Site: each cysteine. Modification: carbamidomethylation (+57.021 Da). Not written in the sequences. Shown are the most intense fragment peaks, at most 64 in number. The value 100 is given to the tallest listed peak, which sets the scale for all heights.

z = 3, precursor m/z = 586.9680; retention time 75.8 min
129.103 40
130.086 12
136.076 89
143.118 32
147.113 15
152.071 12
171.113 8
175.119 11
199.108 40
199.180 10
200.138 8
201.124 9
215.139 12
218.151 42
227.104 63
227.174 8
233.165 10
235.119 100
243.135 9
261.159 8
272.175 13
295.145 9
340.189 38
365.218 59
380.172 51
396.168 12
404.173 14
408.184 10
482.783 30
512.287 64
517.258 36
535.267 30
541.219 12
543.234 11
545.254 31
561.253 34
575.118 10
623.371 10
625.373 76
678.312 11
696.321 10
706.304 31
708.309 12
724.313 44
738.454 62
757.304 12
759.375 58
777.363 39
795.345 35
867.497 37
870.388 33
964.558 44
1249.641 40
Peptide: HP(+15.99)YFYAPELLFFAK
Certainty: 0.55
Measured neutral mass: 1757.882 Da
Marked peaks: 129.103 -> y1-18, 130.086 -> y1-17, 136.076 -> immonium Y, 147.113 -> y1, 199.108 -> int. PE-28, 199.180 -> int. LL-28, 200.138 -> y2-18, 201.124 -> y2-17, 215.139 -> int. EL-28, 218.151 -> y2, 227.104 -> int. PE, 227.174 -> int. LL, 233.165 -> int. LF-28, 243.135 -> int. EL, 261.159 -> int. LF, 295.145 -> int. FF, 340.189 -> int. PEL, 365.218 -> y3, 396.168 -> b3-18, 482.783 -> y8^2, 512.287 -> y4, 543.234 -> b4-18, 561.253 -> b4, 625.373 -> y5, 706.304 -> b5-18, 724.313 -> b5, 738.454 -> y6, 795.345 -> b6, 867.497 -> y7, 964.558 -> y8

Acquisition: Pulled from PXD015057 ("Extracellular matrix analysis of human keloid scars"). The sample comes from Homo sapiens. Proteins were digested with trypsin. Instrument for these spectra: Q Exactive.